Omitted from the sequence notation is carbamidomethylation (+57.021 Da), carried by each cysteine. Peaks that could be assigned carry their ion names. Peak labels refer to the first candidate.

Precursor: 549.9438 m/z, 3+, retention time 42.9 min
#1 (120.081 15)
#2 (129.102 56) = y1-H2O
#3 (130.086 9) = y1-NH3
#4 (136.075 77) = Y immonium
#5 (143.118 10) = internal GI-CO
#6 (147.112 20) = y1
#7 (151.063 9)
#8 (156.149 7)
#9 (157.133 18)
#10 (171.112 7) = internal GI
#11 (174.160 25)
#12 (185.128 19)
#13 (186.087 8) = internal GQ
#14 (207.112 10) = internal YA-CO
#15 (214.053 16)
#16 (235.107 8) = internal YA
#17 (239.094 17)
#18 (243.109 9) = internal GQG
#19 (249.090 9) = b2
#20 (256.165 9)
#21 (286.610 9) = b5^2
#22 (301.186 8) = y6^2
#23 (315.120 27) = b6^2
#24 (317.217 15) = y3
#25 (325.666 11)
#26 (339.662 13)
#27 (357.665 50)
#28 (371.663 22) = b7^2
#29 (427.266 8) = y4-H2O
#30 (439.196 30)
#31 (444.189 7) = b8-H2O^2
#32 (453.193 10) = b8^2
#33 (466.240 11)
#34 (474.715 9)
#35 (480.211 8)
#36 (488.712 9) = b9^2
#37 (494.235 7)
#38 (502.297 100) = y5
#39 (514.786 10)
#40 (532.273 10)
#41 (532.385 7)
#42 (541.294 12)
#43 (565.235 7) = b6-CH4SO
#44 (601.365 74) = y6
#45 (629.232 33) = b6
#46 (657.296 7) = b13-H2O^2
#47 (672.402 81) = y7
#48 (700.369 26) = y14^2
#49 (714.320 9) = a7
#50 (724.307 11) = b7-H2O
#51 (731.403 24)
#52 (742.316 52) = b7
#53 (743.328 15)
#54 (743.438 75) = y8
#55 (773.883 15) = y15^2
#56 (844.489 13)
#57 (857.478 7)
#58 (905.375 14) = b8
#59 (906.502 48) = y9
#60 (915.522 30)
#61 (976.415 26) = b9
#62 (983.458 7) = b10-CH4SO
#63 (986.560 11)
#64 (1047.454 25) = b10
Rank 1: TM[Oxidation]ADHGIYAAVGQGIK (99%)
Modifications: oxidation on M2
Elemental formula: C71H114N20O23S
Bond coverage: 11 of 15
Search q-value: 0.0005
Precursor neutral mass: 1646.810 Da

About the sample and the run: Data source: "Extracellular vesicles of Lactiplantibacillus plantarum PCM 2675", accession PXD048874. Sample conditions: organism: Lactiplantibacillus plantarum; strain: PCM 2675; material: extracellular vesicles; medium: MRS agar. The sample was digested using trypsin. The peptides were measured on Q Exactive HF.